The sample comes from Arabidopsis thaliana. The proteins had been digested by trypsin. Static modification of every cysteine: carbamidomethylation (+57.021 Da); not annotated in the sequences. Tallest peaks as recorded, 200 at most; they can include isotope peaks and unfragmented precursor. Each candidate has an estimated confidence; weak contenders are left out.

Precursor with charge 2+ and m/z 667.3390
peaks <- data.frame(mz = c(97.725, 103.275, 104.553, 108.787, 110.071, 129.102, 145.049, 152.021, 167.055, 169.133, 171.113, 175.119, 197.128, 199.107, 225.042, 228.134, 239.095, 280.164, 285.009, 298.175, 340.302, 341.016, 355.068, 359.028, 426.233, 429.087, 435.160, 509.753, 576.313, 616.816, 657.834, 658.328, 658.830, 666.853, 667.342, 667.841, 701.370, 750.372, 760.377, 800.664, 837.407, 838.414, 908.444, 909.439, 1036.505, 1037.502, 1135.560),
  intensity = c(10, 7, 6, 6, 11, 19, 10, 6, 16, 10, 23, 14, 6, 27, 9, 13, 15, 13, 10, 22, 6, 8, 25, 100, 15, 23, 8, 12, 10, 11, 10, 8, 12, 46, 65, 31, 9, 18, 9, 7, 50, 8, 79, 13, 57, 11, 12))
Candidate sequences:
1. TPVQASSSSVQSR: firm, 99%
Mods: none
Error: +0.1 ppm
Intensity explained: 57%
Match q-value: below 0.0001
Precursor neutral mass: 1332.663 Da
Marked peaks: 175.119 y(1); 576.313 y(5); 750.372 y(7); 837.407 y(8); 908.444 y(9); 1036.505 y(10); 1135.560 y(11); 616.816 y(12)^2; 199.107 b(2); 298.175 b(3); 426.233 b(4); 509.753 y(10)-H2O^2; 280.164 b(3)-H2O; 171.113 a(2); 658.830 prec-NH3^2; 667.342 prec^2; 169.133 internal PV-CO; 197.128 internal PV; 228.134 internal VQ; 667.841 prec^2 isotope; 838.414 y(8) isotope; 1037.502 y(10) isotope